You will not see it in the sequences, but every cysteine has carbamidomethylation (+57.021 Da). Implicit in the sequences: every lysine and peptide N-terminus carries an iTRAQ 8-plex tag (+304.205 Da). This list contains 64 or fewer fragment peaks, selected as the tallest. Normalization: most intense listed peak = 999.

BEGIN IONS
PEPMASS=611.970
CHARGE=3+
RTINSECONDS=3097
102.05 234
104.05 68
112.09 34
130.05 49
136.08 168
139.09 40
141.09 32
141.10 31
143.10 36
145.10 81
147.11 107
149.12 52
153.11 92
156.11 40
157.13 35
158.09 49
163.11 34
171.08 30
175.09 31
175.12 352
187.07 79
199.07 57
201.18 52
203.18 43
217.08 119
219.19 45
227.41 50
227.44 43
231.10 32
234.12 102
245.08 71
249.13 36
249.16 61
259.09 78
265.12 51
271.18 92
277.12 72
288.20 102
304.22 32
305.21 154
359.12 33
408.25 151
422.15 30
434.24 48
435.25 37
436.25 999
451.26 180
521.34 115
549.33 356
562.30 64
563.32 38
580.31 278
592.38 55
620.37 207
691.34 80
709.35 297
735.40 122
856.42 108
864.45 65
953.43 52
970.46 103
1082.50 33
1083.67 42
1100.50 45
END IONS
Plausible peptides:
#1 MLAN(+0.98)ENFEEYLR (confidence 99%)
PTMs: deamidation on N4
Molecular formula: C74[13C]7H124N19[15N]O26S
Monoisotopic mass: 1832.8922 Da
Backbone bonds with an ion: 11 of 11
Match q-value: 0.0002
Observed mass: 1832.888 Da
Peaks accounted for: b1 (436.25) | b2 (549.33) | y1 (175.12) | y5 (709.35) | y4 (580.31) | immonium E (102.05) | b3 (620.37) | y3 (451.26) | immonium Y (136.08) | a1 (408.25) | b4 (735.40) | int(N(+0.98)E-CO) (217.08) | a2 (521.34) | y6 (856.42) | y7 (970.46) | y2 (288.20) | y2-NH3 (271.18) | y5-H2O (691.34) | int(AN(+0.98)) (187.07) | int(EE) (259.09) | int(FE) (277.12) | int(N(+0.98)E) (245.08) | immonium M (104.05) | b5 (864.45) | y4-H2O (562.30) | a3 (592.38) | y7-NH3 (953.43) | y1-NH3 (158.09) | y3-NH3 (434.24) | immonium R-NH3 (112.09) | int(N(+0.98)EN) (359.12) | y8-NH3 (1082.50) | int(EE-CO) (231.10) | int(EEY) (422.15)

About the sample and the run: Origin (species): Capra hircus. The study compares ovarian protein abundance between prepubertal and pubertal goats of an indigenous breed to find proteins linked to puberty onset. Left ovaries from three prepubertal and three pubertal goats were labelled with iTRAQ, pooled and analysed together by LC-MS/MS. The sample was digested using trypsin. MS/MS acquired on Q Exactive HF.